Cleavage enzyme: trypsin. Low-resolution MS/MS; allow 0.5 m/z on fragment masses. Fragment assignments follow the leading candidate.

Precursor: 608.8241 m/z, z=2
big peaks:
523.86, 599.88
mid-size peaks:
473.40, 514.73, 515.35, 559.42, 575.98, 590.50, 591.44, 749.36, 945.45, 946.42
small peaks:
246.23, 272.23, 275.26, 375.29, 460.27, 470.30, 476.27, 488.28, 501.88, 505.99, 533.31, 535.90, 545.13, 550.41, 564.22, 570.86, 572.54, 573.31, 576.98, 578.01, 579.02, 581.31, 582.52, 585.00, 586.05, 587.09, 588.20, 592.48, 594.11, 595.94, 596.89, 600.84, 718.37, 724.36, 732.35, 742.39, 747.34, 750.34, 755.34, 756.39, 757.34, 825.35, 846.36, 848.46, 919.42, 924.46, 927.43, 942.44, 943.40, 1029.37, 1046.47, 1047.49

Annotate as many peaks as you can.
275.26 -> y2; 749.36 -> y6; 848.46 -> y7; 945.45 -> y8; 473.40 -> y8++; 1046.47 -> y9; 523.86 -> y9++; 559.42 -> y10++; 272.23 -> b3; 942.44 -> b9; 514.73 -> y9-H2O++; 599.88 -> precursor-H2O++; 750.34 -> y6 M+1; 943.40 -> b9 M+1; 946.42 -> y8 M+1; 1047.49 -> y9 M+1

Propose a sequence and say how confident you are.
* VATPVSEEEKK (99%)